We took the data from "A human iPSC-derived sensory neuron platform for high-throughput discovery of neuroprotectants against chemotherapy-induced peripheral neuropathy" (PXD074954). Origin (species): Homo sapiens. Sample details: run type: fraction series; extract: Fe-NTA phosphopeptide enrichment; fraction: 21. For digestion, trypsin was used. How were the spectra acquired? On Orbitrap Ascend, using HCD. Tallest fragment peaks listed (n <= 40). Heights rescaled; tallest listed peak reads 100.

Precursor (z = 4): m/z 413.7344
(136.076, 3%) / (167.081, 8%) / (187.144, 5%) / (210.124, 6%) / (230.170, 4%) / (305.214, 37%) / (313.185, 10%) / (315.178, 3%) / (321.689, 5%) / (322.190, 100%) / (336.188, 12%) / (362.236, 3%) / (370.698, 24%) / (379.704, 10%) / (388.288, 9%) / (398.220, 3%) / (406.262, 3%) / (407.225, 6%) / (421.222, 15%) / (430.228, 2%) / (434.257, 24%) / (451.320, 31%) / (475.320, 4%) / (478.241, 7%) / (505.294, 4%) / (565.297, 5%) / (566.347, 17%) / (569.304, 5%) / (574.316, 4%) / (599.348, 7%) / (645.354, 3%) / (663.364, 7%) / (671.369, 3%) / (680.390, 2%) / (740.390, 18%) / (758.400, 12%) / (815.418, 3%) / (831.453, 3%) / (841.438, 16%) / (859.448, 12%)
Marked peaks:
y(1)	451.320
y(2)	566.347
y(3)	680.390
b(1)	434.257
b(2)	505.294
b(3)	574.316
b(4)	671.369
b(5)	758.400
b(6)	859.448
y(3)-NH3	663.364
b(5)-H2O	740.390
b(6)-H2O	841.438
a(1)	406.262
a(6)	831.453
cleaved tag	305.214
Likeliest peptide: (+304.21)-EAS(-18.01)PSTLNDK(+304.21)
How sure: 0.85
Not ruled out: something else (0.15)
PTMs: a TMTpro tag on the N-terminus, dehydration on S3 and a TMTpro tag on K10 | Theoretical neutral mass: 1650.9074 Da | Explained intensity: 42% | Measured neutral mass: 1650.908 Da | Residues the ladder does not order: none